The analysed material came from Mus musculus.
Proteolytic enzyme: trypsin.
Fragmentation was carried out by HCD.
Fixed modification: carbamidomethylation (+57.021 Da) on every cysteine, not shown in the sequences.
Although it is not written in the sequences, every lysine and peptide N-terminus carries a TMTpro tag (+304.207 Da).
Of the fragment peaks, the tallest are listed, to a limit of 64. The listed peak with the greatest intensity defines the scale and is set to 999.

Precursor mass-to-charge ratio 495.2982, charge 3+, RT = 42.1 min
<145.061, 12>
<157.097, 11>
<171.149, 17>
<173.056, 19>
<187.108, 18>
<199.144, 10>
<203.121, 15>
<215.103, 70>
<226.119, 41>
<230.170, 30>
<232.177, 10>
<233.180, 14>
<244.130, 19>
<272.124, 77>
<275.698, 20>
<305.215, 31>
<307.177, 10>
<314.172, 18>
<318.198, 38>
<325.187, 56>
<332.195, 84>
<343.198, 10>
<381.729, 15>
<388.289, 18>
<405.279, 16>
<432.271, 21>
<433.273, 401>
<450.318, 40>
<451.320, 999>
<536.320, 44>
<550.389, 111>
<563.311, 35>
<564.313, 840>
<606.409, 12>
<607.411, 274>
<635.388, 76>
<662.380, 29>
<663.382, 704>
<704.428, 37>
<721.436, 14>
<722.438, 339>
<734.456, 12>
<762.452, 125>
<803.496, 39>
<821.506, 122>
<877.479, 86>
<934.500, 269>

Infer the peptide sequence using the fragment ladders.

Precursor m/z 495.2982, charge 3+, neutral mass 1482.873 Da.

Beginning at water plus a proton (19.018), read the y ions from the C-terminus:
y1 451.320: +432.302 = K(+304.21)
y2 550.389: +99.069 = V
y3 607.411: +57.022 = G
y4 722.438: +115.027 = D
y5 821.506: +99.068 = V
End of the y ladder to MH+: 662.37 = a gap of unknown composition

b series | from N-terminus | start H+ (1.007):
b1 433.273: +432.266 = Q with the terminal +304.21
b2 564.313: +131.040 = M
b3 663.382: +99.069 = V
b4 762.452: +99.070 = V
b5 877.479: +115.027 = D
b6 934.500: +57.021 = G
End of the b ladder to MH+ - H2O: 531.37 = a gap consistent with K(+304.21) + V

Match: QMVVDGVK, calculated mass 1482.873 Da.

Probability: 0.99
Peak assignments: internal DG-CO (145.061); internal GV (157.097); internal VV-CO (171.149); internal DG (173.056); internal VD-CO (187.108); internal VV (199.144); internal VD (215.103); internal VDG (272.124); y2²⁺ (275.698); tag ion (305.215); internal VVD (314.172); a1 (405.279); b1 (433.273); y1 (451.320); a2 (536.320); y2 (550.389); b2 (564.313); y3 (607.411); a3 (635.388); b3 (663.382); y4-H2O (704.428); y4 (722.438); a4 (734.456); b4 (762.452); y5-H2O (803.496); y5 (821.506); b5 (877.479); b6 (934.500)